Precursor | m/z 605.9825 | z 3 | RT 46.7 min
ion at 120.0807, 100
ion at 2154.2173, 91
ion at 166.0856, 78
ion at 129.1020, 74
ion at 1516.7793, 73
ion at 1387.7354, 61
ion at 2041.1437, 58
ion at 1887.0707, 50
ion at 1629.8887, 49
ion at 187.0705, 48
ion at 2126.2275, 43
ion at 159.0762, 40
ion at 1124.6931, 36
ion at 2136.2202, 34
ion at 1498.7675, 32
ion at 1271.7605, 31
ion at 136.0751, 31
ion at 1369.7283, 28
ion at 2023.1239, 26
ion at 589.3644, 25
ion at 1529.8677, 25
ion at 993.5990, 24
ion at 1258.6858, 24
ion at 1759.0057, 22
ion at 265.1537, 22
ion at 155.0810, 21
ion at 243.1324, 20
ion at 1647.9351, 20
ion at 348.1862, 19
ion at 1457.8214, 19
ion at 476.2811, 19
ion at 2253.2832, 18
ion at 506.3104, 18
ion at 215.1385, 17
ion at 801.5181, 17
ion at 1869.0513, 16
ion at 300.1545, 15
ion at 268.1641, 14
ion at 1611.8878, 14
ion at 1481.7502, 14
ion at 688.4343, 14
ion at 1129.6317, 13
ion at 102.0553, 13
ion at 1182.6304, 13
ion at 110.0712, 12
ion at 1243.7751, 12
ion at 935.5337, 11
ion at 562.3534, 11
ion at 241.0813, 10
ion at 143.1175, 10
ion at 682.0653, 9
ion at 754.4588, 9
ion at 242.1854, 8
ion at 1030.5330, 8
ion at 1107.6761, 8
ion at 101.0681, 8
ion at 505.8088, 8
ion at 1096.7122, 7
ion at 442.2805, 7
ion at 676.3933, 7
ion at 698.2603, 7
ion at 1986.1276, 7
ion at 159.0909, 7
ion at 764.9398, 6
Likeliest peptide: DALEEEDNVLVLKKSN
Confidence: 99%
Competing matches: none found
PTMs: none | Formula: C77H130N20O30 | Precursor error: -0.3 ppm | Matched intensity: 32% | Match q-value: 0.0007 | Residues the ladder does not order: D1-A2, E6-V9, K14-N16
Peak labels:
348.1862  y3
476.2811  y4
589.3644  y5
688.4343  y6
801.5181  y7
1258.6858  y11
1387.7354  y12
1516.7793  y13
187.0705  b2
300.1545  b3
166.0856  y3-17(2+)
442.2805  y8-17(2+)
1369.7283  y12-18
1498.7675  y13-18
159.0762  a2
102.0553  imm(E)

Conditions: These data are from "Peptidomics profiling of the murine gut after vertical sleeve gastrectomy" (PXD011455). The material is from Mus musculus. The study asks whether raised plasma GLP-1 and PYY after bariatric surgery come from changes in gut hormone production. Peptides were profiled in stomach, intestinal regions and pancreas of mice after vertical sleeve gastrectomy or sham surgery. Conditions of this sample: extract: 80% acetonitrile supernatant, HLB solid phase extraction, reduced and alkylated peptides. Protease treatment was omitted before the peptides were measured. The spectra were recorded on Q Exactive.